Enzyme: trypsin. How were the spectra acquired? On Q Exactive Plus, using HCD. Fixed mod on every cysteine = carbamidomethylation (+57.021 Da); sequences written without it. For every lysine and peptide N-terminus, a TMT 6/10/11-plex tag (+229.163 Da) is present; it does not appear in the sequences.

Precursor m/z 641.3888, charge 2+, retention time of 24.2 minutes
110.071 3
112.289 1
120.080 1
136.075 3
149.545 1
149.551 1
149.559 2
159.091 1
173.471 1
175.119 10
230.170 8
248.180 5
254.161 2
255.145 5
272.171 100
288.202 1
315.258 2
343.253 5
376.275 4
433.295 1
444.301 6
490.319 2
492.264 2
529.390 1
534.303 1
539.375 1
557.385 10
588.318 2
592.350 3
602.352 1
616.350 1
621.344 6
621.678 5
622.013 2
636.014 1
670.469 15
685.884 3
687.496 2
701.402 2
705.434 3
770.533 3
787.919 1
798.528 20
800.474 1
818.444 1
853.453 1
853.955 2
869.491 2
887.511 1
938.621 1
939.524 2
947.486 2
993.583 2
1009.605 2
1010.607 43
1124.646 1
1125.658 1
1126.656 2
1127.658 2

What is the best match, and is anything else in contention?
LTLLQPDPR, 0.99

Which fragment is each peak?
175.119 y1, 272.171 y2, 939.524 y8, 343.253 b1, 444.301 b2, 557.385 b3, 670.469 b4, 798.528 b5, 1010.607 b7, 254.161 y2-H2O, 255.145 y2-NH3, 539.375 b3-H2O, 993.583 b7-NH3, 315.258 a1, 529.390 a3, 770.533 a5, 230.170 intact tag

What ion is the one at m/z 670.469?
The peak at m/z 670.469 is assigned to b4, which represents the first 4 residues (LTLL), charge 1+.

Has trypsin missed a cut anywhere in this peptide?
No, none.

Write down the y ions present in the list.
y1, y2 and y8.